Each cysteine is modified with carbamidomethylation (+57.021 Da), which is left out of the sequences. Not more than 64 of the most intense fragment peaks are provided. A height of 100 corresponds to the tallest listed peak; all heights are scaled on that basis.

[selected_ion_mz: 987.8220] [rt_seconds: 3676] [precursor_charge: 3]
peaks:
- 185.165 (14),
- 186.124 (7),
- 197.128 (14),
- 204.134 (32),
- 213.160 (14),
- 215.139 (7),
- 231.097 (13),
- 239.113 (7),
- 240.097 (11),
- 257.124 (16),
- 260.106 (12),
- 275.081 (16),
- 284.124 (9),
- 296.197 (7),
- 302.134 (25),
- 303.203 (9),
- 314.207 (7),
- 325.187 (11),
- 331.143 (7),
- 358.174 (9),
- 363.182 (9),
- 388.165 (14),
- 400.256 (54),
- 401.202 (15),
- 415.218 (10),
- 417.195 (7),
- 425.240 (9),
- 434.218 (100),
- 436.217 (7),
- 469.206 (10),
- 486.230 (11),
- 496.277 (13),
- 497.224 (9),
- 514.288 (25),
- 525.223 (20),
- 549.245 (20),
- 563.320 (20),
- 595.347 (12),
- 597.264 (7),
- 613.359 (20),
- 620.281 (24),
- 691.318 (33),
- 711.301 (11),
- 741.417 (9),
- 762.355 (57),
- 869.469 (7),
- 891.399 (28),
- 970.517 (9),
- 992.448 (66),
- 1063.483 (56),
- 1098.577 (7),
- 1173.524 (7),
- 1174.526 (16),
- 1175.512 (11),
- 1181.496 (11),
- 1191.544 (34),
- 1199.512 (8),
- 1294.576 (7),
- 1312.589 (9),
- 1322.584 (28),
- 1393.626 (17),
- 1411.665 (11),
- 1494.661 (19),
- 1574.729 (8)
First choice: VLTEAVQQTQQQLTAMQATEAAADAGMR
Chance of being right: 0.99
Close rivals: none close
Mods: none | Monoisotopic mass: 2960.4332 Da | Precursor error: +3.7 ppm | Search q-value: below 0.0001 | Source protein: Paraflagellar rod protein (LMXM_07_0310, E9AL41) | Measured neutral mass: 2960.444 Da
Assignments: y3 = 363.182; y4 = 434.218; y5 = 549.245; y6 = 620.281; y7 = 691.318; y8 = 762.355; y9 = 891.399; y10 = 992.448; y11 = 1063.483; y12 = 1191.544; y13 = 1322.584; y14 = 1393.626; y15 = 1494.661; b2 = 213.160; b3 = 314.207; b5 = 514.288; b6 = 613.359; b7 = 741.417; b8 = 869.469; b9 = 970.517; b10 = 1098.577; y4-NH3 = 417.195; y6-NH3++ = 302.134; y12-H2O = 1173.524; y12-NH3 = 1174.526; b3-H2O = 296.197; b4-H2O = 425.240; b5-H2O = 496.277; b6-H2O = 595.347; a2 = 185.165; int. LT-H2O = 197.128; int. LT = 215.139; int. TE = 231.097; int. QQ = 257.124; int. MQ = 260.106; int. AMQ = 331.143; int. QQT = 358.174; int. TEAV = 401.202; int. LTEA = 415.218; int. QQTQ = 486.230
Probably mixed in: NCLHWLDDGSLVYPVGK (2+), giving y2 = 204.134; b2 = 275.081; y3 = 303.203; b3 = 388.165; y4 = 400.256; b4 = 525.223; y5 = 563.320; b5 = 711.301

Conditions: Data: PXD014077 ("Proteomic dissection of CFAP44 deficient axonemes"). The sample analysed here came from Leishmania mexicana MHOM/GT/2001/U1103. The protease here was trypsin. For these measurements the instrument was Q Exactive and fragmentation was done by HCD.